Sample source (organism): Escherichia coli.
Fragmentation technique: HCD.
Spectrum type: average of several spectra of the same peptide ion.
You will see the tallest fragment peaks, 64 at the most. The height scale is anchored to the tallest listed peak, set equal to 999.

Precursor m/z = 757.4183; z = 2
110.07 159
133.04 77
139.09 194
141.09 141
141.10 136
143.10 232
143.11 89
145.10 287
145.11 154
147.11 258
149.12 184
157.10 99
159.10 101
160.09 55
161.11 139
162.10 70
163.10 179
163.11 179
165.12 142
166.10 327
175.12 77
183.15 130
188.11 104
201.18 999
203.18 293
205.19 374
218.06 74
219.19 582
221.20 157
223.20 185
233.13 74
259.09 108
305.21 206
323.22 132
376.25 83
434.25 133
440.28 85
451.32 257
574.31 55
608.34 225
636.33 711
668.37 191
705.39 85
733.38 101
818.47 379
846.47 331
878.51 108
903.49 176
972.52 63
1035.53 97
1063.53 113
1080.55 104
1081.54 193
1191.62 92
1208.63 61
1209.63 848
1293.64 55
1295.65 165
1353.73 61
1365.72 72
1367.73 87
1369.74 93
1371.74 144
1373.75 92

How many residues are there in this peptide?
It contains 8 residues.

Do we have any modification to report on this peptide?
Reportable modification: yes; an iTRAQ 8-plex tag on the N-terminus, cyclisation to pyroglutamate on Q1, carbamidomethylation on C7 and an iTRAQ 8-plex tag on K8.

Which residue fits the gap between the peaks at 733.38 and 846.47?
Gap: 113.09 | Match: leucine or isoleucine (L/I) | Residue mass: 113.08

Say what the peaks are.
636.33 (b3), 818.47 (a5), 846.47 (b5), 451.32 (y1), 608.34 (a3), 305.21 (cleaved tag), 668.37 (y3), 903.49 (b6), 1063.53 (b7), 878.51 (y5), 733.38 (b4), 1035.53 (a7), 705.39 (a4), 133.04 (immonium C(cam))

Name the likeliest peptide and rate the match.
1) [iTRAQ8plex]-Q[Gln->pyro-Glu]GYPIGC[Carbamidomethyl]K[iTRAQ8plex] (high, 99%)

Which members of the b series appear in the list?
b3, b4, b5, b6 and b7.

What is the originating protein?
Large ribosomal subunit protein uL5 (rplE, P62399), residues 81 to 88.

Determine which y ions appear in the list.
y1, y3 and y5.